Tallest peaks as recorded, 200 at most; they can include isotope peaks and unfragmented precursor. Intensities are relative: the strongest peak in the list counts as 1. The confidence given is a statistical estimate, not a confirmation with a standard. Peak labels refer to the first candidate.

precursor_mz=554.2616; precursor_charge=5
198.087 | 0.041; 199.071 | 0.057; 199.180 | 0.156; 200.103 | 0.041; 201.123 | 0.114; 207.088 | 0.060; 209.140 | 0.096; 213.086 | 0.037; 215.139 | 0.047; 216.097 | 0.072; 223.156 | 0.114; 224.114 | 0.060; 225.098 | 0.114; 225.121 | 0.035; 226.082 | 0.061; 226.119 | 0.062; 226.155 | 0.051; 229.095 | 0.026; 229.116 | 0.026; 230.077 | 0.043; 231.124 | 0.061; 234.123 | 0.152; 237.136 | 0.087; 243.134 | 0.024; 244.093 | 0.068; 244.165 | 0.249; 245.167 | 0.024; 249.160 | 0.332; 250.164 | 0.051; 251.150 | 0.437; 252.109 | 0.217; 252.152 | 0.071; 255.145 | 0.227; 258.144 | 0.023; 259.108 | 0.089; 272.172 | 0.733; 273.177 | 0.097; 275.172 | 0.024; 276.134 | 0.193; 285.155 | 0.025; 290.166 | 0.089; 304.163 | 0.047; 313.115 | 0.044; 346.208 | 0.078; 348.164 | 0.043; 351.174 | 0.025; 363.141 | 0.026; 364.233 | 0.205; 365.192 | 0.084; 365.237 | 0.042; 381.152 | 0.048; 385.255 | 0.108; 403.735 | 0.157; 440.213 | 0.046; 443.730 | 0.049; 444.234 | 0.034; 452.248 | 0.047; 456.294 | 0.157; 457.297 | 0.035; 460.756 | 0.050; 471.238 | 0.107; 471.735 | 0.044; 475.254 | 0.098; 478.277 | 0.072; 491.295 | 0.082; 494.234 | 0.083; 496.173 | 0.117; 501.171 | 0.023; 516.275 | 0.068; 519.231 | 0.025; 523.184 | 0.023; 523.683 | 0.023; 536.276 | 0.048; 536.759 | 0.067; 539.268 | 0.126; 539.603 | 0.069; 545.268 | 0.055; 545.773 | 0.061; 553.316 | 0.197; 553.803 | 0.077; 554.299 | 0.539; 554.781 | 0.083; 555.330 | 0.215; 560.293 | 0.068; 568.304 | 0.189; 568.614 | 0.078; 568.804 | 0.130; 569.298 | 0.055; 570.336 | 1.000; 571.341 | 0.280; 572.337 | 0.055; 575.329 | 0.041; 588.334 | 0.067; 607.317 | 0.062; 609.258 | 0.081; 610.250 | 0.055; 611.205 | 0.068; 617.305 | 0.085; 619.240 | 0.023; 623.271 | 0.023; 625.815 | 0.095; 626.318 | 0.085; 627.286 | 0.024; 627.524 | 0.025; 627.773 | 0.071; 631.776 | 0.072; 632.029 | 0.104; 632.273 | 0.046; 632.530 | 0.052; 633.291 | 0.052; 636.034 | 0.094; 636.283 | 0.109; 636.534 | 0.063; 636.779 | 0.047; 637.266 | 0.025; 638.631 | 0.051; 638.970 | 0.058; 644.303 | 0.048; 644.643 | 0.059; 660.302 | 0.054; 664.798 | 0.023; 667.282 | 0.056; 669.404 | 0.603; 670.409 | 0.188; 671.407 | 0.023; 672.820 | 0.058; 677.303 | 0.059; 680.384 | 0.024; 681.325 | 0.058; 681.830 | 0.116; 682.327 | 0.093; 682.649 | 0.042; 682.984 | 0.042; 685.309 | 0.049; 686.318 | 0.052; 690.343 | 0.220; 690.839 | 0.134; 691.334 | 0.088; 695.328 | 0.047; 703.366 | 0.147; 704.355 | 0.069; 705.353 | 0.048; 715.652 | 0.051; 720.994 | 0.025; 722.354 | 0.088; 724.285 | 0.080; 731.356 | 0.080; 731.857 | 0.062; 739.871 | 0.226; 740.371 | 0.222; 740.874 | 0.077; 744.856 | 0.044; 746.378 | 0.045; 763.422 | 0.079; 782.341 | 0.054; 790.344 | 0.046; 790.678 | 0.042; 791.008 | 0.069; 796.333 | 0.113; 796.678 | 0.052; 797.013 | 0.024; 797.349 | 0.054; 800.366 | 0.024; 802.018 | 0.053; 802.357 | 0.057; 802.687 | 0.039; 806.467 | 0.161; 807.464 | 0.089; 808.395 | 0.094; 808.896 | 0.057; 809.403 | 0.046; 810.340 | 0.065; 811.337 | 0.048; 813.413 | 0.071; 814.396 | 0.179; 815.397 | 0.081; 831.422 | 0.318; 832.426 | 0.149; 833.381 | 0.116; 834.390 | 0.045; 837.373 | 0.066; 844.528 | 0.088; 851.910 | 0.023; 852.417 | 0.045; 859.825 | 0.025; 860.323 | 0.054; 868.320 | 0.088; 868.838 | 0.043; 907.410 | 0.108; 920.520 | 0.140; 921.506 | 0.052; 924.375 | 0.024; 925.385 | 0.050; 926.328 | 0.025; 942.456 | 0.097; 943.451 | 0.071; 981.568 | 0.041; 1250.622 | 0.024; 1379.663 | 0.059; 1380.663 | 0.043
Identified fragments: y2+ +PR (272.17), y3+ +I (385.26), y4+ +A (456.29), y5+ +N (570.34), y6+ +V (669.40), y7+ +H (806.47), y7++ (403.74), y8++ +N (460.76), y10++ +SQ (568.30), y11+ +D (1250.62), y11++ (625.82), y12+ +E (1379.66), y12++ (690.34), y13++ +V (739.87), y14++ +H (808.40), y14+++ (539.27), y15++ +S (851.91), y17+++ +NN (644.30), y18+++ +D (682.65), y19+++ +D (720.99), y21+++ +NE (802.02), b3+ +IIH (364.23), b4+ +N (478.28), b5+ +E (607.32), b5++ (304.16), b6+ +D (722.35), b7+ +D (837.37), y2-NH3+ (255.15), y8-NH3++ (452.25), y9-NH3++ (516.28), y11-NH3++ (617.31), y12-H2O++ (681.33), y12-NH3++ (681.83), y13-NH3++ (731.36), b11-H2O++ (636.28), a2+ (199.18), internal-SQ-H2O (198.09), internal-SH-H2O (207.09), internal-HV-CO (209.14), internal-SQ (216.10), internal-IH-CO (223.16), internal-HN-CO (224.11), internal-SH (225.10), internal-NE-H2O (226.08), internal-NN (229.10), internal-DN (230.08), internal-HV (237.14), internal-NE (244.09), internal-IH (251.15), internal-HN (252.11), internal-VNA (285.16), internal-NHV (351.17), internal-HNE-H2O (363.14), internal-IHN (365.19), internal-HNE (381.15), internal-IHNE (494.23), internal-IH M+1 (252.15), y2+ M+1 (273.18), b3+ M+1 (365.24), y4+ M+1 (457.30), y14+++ M+1 (539.60), y10++ M+1 (568.80), y5+ M+1 (571.34), y11++ M+1 (626.32), b11-H2O++ M+1 (636.78), y17+++ M+1 (644.64), y6+ M+1 (670.41), y6+ M+2 (671.41), y12-NH3++ M+1 (682.33), y18+++ M+1 (682.98), y12++ M+1 (690.84), y13-NH3++ M+1 (731.86), y13++ M+1 (740.37), y13++ M+2 (740.87), y21+++ M+1 (802.36), y21+++ M+2 (802.69), y7+ M+1 (807.46), y14++ M+1 (808.90), y14++ M+2 (809.40), y15++ M+1 (852.42), y12+ M+1 (1380.66)
Matches:
1. IIHNEDDNNSHVEDSQNHVNAIPR (0.95)
Mods: none
Theoretical neutral mass: 2766.2706 Da
Mass error: +0.4 ppm
Share of listed intensity explained: 52%
Bond coverage: 18 of 23
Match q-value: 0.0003
Taxon: Saccharomyces cerevisiae
Order not fixed by the main ion series: I1-H3, S15-Q16, P23-R24

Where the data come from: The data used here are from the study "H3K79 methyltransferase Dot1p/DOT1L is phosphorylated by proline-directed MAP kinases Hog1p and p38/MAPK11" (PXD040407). The sample was taken from Saccharomyces cerevisiae. The sample: material: purified Dot1p protein (gel band). The digestion used trypsin. For these measurements the instrument was Q Exactive HF.